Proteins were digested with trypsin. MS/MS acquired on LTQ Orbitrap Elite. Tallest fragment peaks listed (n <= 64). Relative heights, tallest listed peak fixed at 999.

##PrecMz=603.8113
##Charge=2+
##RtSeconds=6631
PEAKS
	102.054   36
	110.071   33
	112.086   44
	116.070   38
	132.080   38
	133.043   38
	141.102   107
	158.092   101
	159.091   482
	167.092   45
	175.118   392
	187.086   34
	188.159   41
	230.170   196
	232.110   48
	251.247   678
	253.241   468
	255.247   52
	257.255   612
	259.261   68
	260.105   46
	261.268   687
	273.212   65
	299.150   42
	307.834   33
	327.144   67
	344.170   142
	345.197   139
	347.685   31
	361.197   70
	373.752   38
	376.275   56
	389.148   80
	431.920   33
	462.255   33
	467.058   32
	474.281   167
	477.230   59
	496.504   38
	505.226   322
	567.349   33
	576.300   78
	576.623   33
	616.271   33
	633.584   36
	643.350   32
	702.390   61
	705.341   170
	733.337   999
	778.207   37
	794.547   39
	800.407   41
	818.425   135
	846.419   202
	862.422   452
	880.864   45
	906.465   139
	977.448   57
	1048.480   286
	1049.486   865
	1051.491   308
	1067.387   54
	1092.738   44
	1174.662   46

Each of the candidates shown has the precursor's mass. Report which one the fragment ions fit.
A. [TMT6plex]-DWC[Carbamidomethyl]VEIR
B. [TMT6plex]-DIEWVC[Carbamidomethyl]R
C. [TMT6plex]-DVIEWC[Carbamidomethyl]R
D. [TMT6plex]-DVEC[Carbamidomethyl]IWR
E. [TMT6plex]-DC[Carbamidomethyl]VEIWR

It is E, [TMT6plex]-DC[Carbamidomethyl]VEIWR. b and y ions matched: 3 for A, 3 for B, 3 for C, 7 for D and 9 for E.

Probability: 95%
Annotation: b(4) at 733.337, W immonium at 159.091, y(6) at 862.422, y(1) at 175.118, b(2) at 505.226, b(5) at 846.419, intact tag at 230.170, a(4) at 705.341, y(3) at 474.281, y(2)-NH3 at 344.170, b(1) at 345.197, a(5) at 818.425, y(1)-NH3 at 158.092, int(C[Carbamidomethyl]VE) at 389.148, a(3) at 576.300, y(2) at 361.197, y(5) at 702.390, a(2) at 477.230, R-NH3 immonium at 112.086, C(cam) immonium at 133.043, E immonium at 102.054